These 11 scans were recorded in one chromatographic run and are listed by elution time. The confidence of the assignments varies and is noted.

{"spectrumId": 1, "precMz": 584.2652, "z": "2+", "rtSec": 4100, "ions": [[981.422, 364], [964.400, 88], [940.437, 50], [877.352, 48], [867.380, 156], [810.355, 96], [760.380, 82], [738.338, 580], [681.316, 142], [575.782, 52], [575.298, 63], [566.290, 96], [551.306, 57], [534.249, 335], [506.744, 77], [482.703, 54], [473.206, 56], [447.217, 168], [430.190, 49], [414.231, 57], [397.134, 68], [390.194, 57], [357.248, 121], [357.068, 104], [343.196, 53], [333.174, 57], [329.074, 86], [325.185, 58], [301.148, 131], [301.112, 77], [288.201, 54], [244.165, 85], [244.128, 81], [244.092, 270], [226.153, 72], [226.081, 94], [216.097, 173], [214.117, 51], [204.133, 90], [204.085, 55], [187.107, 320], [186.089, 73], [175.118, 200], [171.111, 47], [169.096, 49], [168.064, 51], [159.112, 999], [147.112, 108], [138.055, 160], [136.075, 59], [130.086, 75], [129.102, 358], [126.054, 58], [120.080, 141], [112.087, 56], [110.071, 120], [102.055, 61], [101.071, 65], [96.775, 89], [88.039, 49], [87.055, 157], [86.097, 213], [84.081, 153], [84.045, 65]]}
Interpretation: SVNEGFSGGE(cam)K
Confidence in the match: 0.75
Other candidates: something unlisted 0.25
Assigned peaks:
m/z 84.045: immonium E-H2O
m/z 84.081: immonium K-NH3
m/z 87.055: immonium N
m/z 102.055: immonium E
m/z 120.080: immonium F
m/z 129.102: y1-H2O
m/z 130.086: y1-NH3
m/z 147.112: y1
m/z 159.112: a2
m/z 169.096: b2-H2O
m/z 187.107: b2
m/z 214.117: internal-VN
m/z 216.097: internal-NE-CO
m/z 226.081: internal-NE-H2O
m/z 244.092: internal-NE
m/z 301.112: internal-NEG
m/z 301.148: b3
m/z 333.174: y2
m/z 390.194: y3
m/z 430.190: b4
m/z 447.217: y4
m/z 482.703: y9-NH3 2+
m/z 534.249: y5
m/z 681.316: y6
m/z 738.338: y7
m/z 867.380: y8
m/z 964.400: y9-NH3
m/z 981.422: y9

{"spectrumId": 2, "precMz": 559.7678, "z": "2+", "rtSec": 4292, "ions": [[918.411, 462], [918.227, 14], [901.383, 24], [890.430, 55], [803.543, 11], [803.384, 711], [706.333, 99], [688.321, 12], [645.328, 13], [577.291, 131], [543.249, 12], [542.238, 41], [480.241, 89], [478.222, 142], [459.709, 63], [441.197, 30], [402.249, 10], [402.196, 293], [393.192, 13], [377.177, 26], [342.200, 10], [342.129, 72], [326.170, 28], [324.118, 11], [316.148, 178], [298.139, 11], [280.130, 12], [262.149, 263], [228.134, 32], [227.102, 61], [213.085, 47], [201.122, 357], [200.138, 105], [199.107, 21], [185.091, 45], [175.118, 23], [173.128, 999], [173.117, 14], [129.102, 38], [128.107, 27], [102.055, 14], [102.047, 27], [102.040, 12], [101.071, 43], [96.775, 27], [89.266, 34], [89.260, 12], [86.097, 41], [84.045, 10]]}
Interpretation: unidentified

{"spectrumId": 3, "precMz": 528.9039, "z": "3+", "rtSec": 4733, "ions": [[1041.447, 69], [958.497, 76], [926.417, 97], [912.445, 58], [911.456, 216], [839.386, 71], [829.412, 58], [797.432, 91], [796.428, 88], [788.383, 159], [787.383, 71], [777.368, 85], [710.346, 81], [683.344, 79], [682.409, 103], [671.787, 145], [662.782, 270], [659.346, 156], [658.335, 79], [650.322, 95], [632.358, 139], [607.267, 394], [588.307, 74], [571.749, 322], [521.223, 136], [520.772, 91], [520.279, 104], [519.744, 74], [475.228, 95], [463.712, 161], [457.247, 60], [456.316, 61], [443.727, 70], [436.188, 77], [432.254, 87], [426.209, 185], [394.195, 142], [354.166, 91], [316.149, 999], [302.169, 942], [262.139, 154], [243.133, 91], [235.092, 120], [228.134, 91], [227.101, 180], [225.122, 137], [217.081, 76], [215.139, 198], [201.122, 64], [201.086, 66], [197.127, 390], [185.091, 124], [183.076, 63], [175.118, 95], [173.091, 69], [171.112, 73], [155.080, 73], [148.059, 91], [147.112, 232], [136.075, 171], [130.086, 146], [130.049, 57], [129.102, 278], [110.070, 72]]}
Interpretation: unassigned

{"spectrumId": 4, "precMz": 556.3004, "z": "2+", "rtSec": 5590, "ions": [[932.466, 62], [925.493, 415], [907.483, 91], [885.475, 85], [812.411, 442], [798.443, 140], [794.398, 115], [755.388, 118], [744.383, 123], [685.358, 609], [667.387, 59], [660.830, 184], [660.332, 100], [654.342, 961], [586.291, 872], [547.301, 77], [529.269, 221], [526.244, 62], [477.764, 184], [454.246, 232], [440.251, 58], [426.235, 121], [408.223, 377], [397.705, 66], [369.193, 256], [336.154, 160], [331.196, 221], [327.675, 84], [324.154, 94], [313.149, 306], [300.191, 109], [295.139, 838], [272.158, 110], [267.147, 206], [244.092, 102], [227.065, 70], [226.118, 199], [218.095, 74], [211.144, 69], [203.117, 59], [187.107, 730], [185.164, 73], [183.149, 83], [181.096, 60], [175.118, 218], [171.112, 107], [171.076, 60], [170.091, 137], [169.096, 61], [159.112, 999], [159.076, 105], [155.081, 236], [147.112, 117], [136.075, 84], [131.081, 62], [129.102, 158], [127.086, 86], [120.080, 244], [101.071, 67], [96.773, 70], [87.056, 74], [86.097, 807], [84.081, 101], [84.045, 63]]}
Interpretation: SLVGTREH(cam)R
Confidence in the match: 0.50
Other candidates: SVLGTREH(cam)R 0.15; something unlisted 0.35
Two adjacent residues could be the other way round.
Assigned peaks for the leading candidate:
m/z 84.045: immonium E-H2O
m/z 86.097: immonium L/I
m/z 175.118: y1
m/z 300.191: b3
m/z 327.675: y4 2+
m/z 397.705: y6-H2O 2+
m/z 440.251: b5-H2O
m/z 547.301: prec-H2O 2+
m/z 654.342: y4
m/z 755.388: y5
m/z 794.398: y6-H2O
m/z 812.411: y6

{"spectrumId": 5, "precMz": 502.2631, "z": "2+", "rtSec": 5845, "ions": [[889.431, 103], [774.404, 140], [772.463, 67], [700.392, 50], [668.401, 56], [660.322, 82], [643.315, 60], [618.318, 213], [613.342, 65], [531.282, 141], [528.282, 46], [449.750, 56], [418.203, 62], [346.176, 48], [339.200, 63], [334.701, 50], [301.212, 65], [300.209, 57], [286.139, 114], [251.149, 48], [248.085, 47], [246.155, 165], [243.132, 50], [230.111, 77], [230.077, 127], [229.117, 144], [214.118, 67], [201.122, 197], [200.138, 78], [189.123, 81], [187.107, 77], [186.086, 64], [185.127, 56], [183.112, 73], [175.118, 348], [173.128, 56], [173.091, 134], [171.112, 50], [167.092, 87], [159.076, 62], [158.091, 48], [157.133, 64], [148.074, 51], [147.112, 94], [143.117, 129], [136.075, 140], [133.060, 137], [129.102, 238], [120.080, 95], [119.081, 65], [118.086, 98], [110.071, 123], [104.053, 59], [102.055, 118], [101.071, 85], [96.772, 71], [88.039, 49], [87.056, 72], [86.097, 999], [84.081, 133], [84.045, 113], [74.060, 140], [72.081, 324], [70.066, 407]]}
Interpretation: IDGVSVADAR as its M+1 isotope
Confidence in the match: 0.99
Assigned peaks:
m/z 72.081: immonium V
m/z 86.097: immonium L/I
m/z 88.039: immonium D
m/z 158.091: y1-NH3
m/z 175.118: y1
m/z 201.122: a2
m/z 229.117: b2
m/z 246.155: y2
m/z 286.139: b3
m/z 531.282: y5
m/z 618.318: y6
m/z 774.404: y8
m/z 889.431: y9

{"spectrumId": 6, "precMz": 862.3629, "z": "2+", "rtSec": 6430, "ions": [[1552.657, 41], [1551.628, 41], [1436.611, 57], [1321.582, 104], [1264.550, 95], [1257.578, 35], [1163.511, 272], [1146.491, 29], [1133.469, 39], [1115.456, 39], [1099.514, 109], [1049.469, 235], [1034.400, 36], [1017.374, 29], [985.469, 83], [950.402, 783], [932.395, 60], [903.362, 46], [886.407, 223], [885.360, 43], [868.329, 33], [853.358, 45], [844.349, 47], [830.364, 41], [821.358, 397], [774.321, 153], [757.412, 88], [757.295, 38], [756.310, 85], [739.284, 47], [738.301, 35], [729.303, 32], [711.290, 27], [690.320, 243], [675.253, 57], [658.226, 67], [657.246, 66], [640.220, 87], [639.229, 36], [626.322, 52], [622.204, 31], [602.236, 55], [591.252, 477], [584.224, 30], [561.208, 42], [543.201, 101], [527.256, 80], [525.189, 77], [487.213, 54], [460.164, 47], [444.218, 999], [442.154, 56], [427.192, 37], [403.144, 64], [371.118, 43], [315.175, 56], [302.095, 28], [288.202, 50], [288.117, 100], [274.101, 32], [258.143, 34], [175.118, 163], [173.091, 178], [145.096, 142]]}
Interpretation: TADDGTNVEMVM(ox)PGDR
Confidence in the match: 0.99
Assigned peaks:
m/z 145.096: a2
m/z 173.091: b2
m/z 175.118: y1
m/z 274.101: internal-DGT
m/z 288.117: b3
m/z 302.095: internal-ADD
m/z 403.144: b4
m/z 427.192: y4-NH3
m/z 442.154: b5-H2O
m/z 444.218: y4
m/z 460.164: b5
m/z 527.256: y5-CH4SO
m/z 543.201: b6-H2O
m/z 561.208: b6
m/z 591.252: y5
m/z 626.322: y6-CH4SO
m/z 657.246: b7-H2O
m/z 658.226: b7-NH3
m/z 675.253: b7
m/z 690.320: y6
m/z 756.310: b8-H2O
m/z 757.295: b8-NH3
m/z 774.321: b8
m/z 821.358: y7
m/z 830.364: prec-CH4SO 2+
m/z 853.358: prec-H2O 2+
m/z 885.360: b9-H2O
m/z 886.407: y8-CH4SO
m/z 903.362: b9
m/z 932.395: y8-H2O
m/z 950.402: y8
m/z 985.469: y9-CH4SO
m/z 1017.374: b10-NH3
m/z 1034.400: b10
m/z 1049.469: y9
m/z 1099.514: y10-CH4SO
m/z 1115.456: b11-H2O
m/z 1133.469: b11
m/z 1146.491: y10-NH3
m/z 1163.511: y10
m/z 1257.578: y12-CH4SO
m/z 1264.550: y11
m/z 1321.582: y12
m/z 1436.611: y13
m/z 1551.628: y14

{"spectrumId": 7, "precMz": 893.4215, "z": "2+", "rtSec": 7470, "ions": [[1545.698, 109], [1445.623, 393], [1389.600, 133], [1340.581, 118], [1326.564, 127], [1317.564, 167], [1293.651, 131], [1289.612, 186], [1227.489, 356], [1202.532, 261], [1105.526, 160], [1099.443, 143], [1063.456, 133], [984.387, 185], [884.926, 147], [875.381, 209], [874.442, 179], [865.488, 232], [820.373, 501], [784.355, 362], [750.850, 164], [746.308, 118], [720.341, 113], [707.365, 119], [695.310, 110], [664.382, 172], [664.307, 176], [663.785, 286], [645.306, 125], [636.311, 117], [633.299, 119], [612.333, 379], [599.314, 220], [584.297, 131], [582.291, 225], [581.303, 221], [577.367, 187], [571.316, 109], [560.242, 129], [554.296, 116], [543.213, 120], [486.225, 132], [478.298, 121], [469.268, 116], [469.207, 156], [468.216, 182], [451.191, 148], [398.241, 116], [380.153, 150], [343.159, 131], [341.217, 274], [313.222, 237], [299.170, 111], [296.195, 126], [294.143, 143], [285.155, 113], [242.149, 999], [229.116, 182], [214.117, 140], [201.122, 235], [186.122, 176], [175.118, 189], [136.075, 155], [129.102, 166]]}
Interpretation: AGIVGADGPTHQGQYDIS
Confidence in the match: 0.90
Assigned peaks:
m/z 136.075: immonium Y
m/z 201.122: y2-H2O
m/z 242.149: b3
m/z 313.222: a4
m/z 341.217: b4
m/z 343.159: internal-VGAD
m/z 398.241: b5
m/z 469.268: b6
m/z 584.297: b7
m/z 636.311: b14-H2O 2+
m/z 645.306: b14 2+
m/z 784.355: b16 2+
m/z 820.373: y16-H2O 2+
m/z 1202.532: y11
m/z 1289.612: b14
m/z 1317.564: y12
m/z 1445.623: y14

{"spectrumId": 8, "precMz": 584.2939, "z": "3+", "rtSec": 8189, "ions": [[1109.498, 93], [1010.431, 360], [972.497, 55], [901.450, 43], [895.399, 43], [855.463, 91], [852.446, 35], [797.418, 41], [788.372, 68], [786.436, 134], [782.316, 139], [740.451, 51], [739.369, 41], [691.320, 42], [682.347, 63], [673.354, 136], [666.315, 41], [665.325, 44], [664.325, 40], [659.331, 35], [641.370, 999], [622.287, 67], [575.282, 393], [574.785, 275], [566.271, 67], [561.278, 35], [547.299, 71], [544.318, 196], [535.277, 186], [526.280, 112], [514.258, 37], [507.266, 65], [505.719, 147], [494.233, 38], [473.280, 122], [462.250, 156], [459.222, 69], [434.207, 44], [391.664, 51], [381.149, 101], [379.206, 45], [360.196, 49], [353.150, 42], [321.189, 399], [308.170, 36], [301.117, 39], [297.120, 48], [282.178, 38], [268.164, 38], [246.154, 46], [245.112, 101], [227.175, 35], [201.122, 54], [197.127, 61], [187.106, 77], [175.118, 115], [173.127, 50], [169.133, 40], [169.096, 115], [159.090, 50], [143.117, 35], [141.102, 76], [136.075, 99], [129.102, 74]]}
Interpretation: LGHAQDC(cam)LDVPALNAR as its M+1 isotope
Confidence in the match: 0.99
Assigned peaks:
m/z 141.102: internal-PA-CO
m/z 143.117: a2
m/z 169.096: internal-PA
m/z 169.133: internal-VP-CO
m/z 175.118: y1
m/z 197.127: internal-VP
m/z 246.154: y2
m/z 268.164: internal-VPA
m/z 282.178: internal-PAL
m/z 308.170: b3
m/z 321.189: y6 2+
m/z 360.196: y3
m/z 379.206: b4
m/z 391.664: b7 2+
m/z 473.280: y4
m/z 505.719: b9 2+
m/z 507.266: b5
m/z 544.318: y5
m/z 622.287: b6
m/z 641.370: y6
m/z 782.316: b7
m/z 788.372: b15 2+
m/z 855.463: y8
m/z 895.399: b8
m/z 1010.431: b9
m/z 1109.498: b10

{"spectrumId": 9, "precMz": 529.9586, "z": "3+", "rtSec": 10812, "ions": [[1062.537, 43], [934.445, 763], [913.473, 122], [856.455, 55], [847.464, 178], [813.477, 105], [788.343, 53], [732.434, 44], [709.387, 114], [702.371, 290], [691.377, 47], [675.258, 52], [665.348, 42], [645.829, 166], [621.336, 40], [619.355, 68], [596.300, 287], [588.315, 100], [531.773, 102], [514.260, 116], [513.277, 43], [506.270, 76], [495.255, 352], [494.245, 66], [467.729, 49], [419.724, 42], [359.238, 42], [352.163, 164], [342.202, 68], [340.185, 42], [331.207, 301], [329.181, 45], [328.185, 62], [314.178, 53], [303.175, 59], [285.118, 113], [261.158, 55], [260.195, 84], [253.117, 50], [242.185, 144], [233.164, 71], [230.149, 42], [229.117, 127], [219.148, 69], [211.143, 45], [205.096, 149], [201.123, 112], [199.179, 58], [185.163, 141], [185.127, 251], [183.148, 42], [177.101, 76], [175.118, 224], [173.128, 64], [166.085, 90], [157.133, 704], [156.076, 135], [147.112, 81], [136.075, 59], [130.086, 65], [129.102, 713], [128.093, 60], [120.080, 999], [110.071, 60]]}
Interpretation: ALLDLKPGDEFEIK
Confidence in the match: 0.99
Assigned peaks:
m/z 120.080: immonium F
m/z 129.102: y1-H2O
m/z 130.086: y1-NH3
m/z 147.112: y1
m/z 157.133: a2
m/z 185.127: b2
m/z 201.123: internal-LD-CO
m/z 229.117: internal-LD
m/z 242.185: y2-H2O
m/z 260.195: y2
m/z 342.202: internal-LLD
m/z 467.729: y8 2+
m/z 531.773: y9 2+
m/z 588.315: y10 2+
m/z 645.829: y11 2+
m/z 665.348: y5
m/z 675.258: internal-PGDEFE
m/z 702.371: y12 2+
m/z 934.445: y8
m/z 1062.537: y9

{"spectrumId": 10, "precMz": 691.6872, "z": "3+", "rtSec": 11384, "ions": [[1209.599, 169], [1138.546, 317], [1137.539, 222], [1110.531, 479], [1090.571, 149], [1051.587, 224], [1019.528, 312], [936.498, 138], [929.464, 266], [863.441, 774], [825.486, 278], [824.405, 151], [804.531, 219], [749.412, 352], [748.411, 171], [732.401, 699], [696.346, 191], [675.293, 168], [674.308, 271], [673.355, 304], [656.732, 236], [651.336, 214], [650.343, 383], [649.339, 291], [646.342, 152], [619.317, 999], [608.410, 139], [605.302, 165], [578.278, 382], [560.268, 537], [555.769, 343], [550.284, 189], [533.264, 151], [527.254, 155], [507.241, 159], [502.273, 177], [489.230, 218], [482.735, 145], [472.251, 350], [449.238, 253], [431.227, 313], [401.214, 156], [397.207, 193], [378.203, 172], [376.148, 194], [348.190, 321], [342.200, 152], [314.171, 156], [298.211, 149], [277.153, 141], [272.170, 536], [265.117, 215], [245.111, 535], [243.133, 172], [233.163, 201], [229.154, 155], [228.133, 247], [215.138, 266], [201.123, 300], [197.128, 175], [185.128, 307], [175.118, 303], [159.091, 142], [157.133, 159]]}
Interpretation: TC(cam)AHLIQSAAGVMIFAEPR as its M+1 isotope
Confidence in the match: 0.99
Assigned peaks:
m/z 175.118: y1
m/z 228.133: internal-AGV
m/z 272.170: y2
m/z 401.214: y3
m/z 472.251: y4
m/z 482.735: b9-H2O 2+
m/z 527.254: b10 2+
m/z 555.769: b11 2+
m/z 605.302: b12 2+
m/z 619.317: y5
m/z 696.346: b6
m/z 732.401: y6
m/z 824.405: b7
m/z 863.441: y7
m/z 1019.528: y9
m/z 1090.571: y10
m/z 1110.531: b11
m/z 1209.599: b12

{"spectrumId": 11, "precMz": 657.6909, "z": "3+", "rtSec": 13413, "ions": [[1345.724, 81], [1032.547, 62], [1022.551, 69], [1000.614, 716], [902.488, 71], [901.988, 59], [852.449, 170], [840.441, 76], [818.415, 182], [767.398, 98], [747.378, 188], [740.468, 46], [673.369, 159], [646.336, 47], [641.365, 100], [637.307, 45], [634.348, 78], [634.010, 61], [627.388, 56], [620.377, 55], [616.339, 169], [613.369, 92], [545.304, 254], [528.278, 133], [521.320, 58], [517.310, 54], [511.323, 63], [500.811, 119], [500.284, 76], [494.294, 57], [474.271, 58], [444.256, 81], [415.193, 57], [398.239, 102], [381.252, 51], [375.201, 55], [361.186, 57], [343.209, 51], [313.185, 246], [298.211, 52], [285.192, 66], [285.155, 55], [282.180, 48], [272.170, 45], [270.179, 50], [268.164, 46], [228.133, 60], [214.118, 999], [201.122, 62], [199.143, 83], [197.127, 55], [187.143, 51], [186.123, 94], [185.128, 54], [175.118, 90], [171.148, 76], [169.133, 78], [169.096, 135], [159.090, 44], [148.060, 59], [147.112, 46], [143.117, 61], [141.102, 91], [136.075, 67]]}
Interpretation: PAVGLGMPVFDKLEADLAK
Confidence in the match: 0.90
Assigned peaks:
m/z 141.102: a2
m/z 147.112: y1
m/z 169.096: b2
m/z 201.122: y2-NH3
m/z 268.164: b3
m/z 444.256: y8 2+
m/z 646.336: y6
m/z 673.369: y12 2+
m/z 767.398: y14 2+
m/z 852.449: y16 2+
m/z 901.988: y17 2+
m/z 902.488: y17 2+ M+1
m/z 1345.724: y12

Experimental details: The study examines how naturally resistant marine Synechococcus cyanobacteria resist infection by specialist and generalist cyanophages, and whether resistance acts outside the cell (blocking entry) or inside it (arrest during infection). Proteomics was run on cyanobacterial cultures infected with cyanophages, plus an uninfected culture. Recorded for this sample: organism: Synechococcus; treatment: cyanophage infection. Proteins were digested with trypsin. Spectra were acquired by HCD fragmentation; the instrument was Q Exactive.